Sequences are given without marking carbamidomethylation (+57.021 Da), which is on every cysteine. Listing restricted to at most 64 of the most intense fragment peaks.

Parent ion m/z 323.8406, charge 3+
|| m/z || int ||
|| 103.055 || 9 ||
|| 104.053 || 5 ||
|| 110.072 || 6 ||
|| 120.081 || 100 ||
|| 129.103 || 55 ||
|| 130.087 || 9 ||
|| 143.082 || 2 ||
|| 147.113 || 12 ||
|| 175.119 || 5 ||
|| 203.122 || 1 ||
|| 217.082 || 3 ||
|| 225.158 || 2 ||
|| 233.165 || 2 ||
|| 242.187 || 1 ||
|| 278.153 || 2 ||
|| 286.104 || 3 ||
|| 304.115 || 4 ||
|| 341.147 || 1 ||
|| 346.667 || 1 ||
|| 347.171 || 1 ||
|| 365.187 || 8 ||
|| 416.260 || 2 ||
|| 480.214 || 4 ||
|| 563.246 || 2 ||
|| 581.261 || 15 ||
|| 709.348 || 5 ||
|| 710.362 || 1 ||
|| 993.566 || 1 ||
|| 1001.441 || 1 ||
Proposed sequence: FLKTDSMK
Match probability: 99%
Modifications: none
Calculated monoisotopic mass: 968.5001 Da
Mass error: -0.1 ppm
Matched intensity: 89%
Cleavages seen: 6 of 7
Stretches of unproven order: F1-L2
Ions assigned: y1 147.11, y2 278.15, y3 365.19, y4 480.21, y5 581.26, y6 709.35, y1-H2O 129.10, y1-NH3 130.09, y3-H2O 347.17, y5-H2O 563.25, y6-NH3++ 346.67, a2 233.17, internal TD 217.08, internal LK 242.19, internal TDS-H2O 286.10, internal TDS 304.12, immonium M 104.05, immonium F 120.08

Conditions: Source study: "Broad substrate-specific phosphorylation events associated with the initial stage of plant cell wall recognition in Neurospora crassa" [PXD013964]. The specimen is from Neurospora crassa. Experimental condition: strain: FGSC 2489; genotype: wild type; medium: Vogel's salts, pre-grown on 2% sucrose; treatment: D-galacturonic acid + L-rhamnose; dose: 1 mM each; time: 2 minute. Proteins were cut into peptides with trypsin. Spectra were acquired on Q Exactive.